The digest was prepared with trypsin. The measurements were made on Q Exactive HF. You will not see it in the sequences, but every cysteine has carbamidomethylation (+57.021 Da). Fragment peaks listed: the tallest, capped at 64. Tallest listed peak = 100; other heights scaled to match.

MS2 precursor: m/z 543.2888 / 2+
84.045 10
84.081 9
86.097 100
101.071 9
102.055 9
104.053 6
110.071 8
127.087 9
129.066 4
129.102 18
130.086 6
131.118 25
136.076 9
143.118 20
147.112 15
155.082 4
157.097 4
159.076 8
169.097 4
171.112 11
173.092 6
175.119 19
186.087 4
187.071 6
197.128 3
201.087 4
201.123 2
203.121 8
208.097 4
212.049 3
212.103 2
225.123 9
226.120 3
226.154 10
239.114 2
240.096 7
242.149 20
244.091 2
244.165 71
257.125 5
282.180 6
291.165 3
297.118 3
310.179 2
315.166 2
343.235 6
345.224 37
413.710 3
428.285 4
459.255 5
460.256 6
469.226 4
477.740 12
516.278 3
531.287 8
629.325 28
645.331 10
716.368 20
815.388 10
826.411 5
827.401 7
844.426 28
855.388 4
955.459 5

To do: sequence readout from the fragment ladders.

Precursor record: m/z 543.2888 | charge 2+ | neutral mass 1084.563 Da.

With water plus a proton (19.018) as the starting point, the y ladder from the C-terminus reads:
y1 175.119: +156.101 = R
y3 345.224: +170.105 = maybe A + V, or G + L/I; order not shown
y4 460.256: +115.032 = D
y5 531.287: +71.031 = A
y6 645.331: +114.044 = N
y7 716.368: +71.037 = A
y8 844.426: +128.058 = Q
From the last y ion to the whole peptide (MH+): 241.14 = maybe L/I + Q; order not shown

Combined: [gap 241.14]QANAD[gap 170.105]R. These steps give only the mass of each gap.

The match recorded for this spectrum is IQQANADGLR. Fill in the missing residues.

241.14 Da is IQ, whose residues add up to 241.143.
170.105 Da is GL, whose residues add up to 170.106.
The peptide's calculated mass is 1084.563 Da.

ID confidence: 99%
Interpreted peaks: 175.119 y1, 345.224 y3, 460.256 y4, 531.287 y5, 645.331 y6, 716.368 y7, 844.426 y8, 242.149 b2, 826.411 y8-H2O, 827.401 y8-NH3, 413.710 y8-H2O++, 955.459 y9-NH3, 477.740 y9-H2O++, 225.123 b2-NH3, 143.118 internal-GL-CO, 159.076 internal-AD-CO, 171.112 internal-GL, 186.087 internal-AN, 187.071 internal-AD, 244.091 internal-ADG, 257.125 internal-QQ, 84.045 imm. Q-NH3, 86.097 imm. L/I, 101.071 imm. Q